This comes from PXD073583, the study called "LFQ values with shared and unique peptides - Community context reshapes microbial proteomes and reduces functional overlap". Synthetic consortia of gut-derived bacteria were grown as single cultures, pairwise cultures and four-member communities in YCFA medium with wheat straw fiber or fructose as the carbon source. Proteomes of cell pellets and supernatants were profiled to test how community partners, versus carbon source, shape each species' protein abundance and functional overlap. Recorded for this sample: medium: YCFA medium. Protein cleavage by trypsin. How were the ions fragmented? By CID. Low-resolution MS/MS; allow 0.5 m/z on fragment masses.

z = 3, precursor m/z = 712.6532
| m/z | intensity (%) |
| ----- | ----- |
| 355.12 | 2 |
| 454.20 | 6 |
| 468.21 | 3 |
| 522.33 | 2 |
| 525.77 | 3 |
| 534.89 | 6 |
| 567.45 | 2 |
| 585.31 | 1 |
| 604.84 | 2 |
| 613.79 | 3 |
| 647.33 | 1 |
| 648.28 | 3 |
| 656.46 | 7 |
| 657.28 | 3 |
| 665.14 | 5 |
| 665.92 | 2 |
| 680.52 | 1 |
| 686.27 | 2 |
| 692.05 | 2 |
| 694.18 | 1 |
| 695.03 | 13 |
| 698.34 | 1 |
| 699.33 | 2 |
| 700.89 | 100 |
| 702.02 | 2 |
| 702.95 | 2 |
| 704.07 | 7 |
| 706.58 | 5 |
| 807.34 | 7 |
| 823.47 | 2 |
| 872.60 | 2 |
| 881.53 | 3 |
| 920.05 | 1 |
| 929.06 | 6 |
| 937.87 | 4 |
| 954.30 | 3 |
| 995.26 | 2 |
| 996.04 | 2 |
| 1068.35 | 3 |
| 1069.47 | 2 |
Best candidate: EQHITITSGTNM(ox)SDDDIDK
Match confidence: 99%
Mods: oxidation on M12 | Calculated mass: 2134.9325 Da | Intensity explained: 9% | Bonds covered: 6 of 18 | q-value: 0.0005 | From protein: Chaperone protein DnaK (dnaK, A0A1M5Z975) | Location: 469-487 | Taxon: Butyrivibrio fibrisolvens | Order not fixed by the main ion series: E1-T7, G9-N11, S13-D16, D18-K19
Assigned peaks: 613.79: y11++, 807.34: y7+, 823.47: b7+, 881.53: b16++, 937.87: b17++, 954.30: y8+